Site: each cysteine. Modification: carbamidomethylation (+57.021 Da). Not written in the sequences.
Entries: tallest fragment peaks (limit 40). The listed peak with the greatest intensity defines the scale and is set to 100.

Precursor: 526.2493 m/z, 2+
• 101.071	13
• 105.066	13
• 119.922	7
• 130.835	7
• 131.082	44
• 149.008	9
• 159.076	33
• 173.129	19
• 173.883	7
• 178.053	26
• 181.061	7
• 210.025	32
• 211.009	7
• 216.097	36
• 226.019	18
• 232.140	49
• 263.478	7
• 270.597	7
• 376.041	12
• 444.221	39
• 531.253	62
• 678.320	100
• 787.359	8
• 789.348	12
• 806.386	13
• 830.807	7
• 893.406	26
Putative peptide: SASQFSPDGR
Chance of being right: 0.90
Modifications: none | Chemical formula: C43H66N14O17 | Precursor error: +10.5 ppm | Matched intensity: 69% | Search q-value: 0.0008 | Measured neutral mass: 1050.484 Da | Residues whose order the peaks leave open: S1-A2, P7-D8, G9-R10
Matched peaks: 232.140 [y2], 444.221 [y4], 531.253 [y5], 678.320 [y6], 806.386 [y7], 893.406 [y8], 159.076 [b2], 789.348 [y7-NH3], 131.082 [a2], 216.097 [int. SQ], 101.071 [imm Q]

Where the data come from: The protein sample was treated with trypsin for digestion. Instrument used: Q Exactive. Fragmentation used: HCD.